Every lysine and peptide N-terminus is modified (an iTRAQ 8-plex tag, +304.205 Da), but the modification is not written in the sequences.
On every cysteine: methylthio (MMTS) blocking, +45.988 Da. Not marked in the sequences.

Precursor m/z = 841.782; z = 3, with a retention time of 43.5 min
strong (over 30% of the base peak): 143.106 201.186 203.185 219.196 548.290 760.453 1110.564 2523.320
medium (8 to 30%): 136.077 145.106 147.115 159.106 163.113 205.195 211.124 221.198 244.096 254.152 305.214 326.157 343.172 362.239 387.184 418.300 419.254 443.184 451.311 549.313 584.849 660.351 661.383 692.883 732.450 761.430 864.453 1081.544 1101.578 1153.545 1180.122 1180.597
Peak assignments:
immonium Y 136.08
intact tag 305.21
internal ARD 343.17
b1 362.24
b2 419.25
y1 451.31
b3 548.29
y6^2 549.31
b4 661.38
y9^2 692.88
a5 732.45
b5 760.45
y16^2 1081.54
prec 2523.32
Peptide candidates:
1. GGELVYTDSEARDVFEK (prob. 0.99)
Formula: C97[13C]14H175N27[15N]2O37; Theoretical neutral mass: 2522.3114 Da; Protein: Plectin (PLEC, Q15149); Location: 3028-3044; Precursor neutral mass: 2522.324 Da

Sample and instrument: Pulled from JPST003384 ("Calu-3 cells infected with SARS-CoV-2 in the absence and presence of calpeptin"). The sample under study is from Homo sapiens. The protease used was trypsin. The spectra were recorded on TripleTOF 5600.